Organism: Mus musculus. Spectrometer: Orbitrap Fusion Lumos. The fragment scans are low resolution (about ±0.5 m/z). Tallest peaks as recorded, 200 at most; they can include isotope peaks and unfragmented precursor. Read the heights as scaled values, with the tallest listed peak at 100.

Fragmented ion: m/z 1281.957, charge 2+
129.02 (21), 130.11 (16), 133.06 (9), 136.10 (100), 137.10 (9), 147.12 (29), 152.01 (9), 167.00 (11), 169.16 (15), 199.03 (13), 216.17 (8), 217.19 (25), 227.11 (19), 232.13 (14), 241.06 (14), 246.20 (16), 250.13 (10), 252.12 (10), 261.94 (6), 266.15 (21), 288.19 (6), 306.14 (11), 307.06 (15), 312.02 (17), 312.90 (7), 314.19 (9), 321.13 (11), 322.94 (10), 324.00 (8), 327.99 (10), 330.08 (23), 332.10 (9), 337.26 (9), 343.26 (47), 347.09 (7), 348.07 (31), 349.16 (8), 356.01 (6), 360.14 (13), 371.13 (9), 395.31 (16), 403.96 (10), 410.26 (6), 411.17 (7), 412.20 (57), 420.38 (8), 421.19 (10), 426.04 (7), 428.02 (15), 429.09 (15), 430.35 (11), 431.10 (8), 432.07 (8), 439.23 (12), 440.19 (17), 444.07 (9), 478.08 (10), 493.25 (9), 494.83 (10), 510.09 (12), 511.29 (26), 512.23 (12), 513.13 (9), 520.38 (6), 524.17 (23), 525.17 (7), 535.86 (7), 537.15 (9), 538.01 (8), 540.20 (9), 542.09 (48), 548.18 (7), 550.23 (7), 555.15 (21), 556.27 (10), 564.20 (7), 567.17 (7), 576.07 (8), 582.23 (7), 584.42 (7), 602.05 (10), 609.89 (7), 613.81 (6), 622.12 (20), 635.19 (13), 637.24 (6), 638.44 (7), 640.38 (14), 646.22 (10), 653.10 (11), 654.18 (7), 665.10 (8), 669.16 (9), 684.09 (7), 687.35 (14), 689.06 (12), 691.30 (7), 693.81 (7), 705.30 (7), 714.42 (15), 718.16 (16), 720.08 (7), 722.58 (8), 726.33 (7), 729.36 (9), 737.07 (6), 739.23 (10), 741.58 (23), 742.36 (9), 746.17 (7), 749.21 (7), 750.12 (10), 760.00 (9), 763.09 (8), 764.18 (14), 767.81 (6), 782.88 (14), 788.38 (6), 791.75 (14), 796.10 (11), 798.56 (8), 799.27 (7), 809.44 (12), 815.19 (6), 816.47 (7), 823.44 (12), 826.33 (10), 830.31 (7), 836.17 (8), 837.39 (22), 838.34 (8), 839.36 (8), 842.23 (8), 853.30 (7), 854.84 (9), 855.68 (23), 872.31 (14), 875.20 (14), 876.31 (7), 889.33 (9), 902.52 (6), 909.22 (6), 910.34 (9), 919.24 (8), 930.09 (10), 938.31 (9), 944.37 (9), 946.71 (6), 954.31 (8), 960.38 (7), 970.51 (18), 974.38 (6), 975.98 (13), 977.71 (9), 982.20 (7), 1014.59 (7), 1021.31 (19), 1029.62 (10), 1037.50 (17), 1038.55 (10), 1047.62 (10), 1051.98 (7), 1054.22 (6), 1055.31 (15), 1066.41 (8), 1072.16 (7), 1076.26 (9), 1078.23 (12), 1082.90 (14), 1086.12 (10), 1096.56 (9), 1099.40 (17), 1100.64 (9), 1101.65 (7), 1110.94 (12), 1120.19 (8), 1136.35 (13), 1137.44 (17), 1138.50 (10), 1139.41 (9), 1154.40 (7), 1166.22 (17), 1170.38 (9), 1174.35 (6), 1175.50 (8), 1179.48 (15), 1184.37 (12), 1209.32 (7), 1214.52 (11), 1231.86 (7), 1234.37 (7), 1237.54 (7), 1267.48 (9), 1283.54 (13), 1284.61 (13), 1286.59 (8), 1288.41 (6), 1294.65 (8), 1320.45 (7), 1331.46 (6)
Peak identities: 147.12 is y1 +K, 246.20 is y2 +V, 343.26 is y3 +P, 510.09 is y4 +S[+79.9663], 705.30 is b6, 412.20 is y4-H3PO4, 511.29 is y5-H3PO4, 640.38 is y6-H3PO4, 970.51 is y9-H3PO4, 1214.52 is y11-H3PO4, 241.06 is b2-H2O, 815.19 is b7-H2O, 1066.41 is b9-H2O, 1234.37 is b10-NH3, 919.24 is a8
Best hit: EESEDDQNHS[+79.9663]DEDNTEVS[+79.9663]PVK (50%) or EES[+79.9663]EDDQNHSDEDNTEVS[+79.9663]PVK (45%)
These differ only in where the modification sits.
Measured neutral mass: 2561.899 Da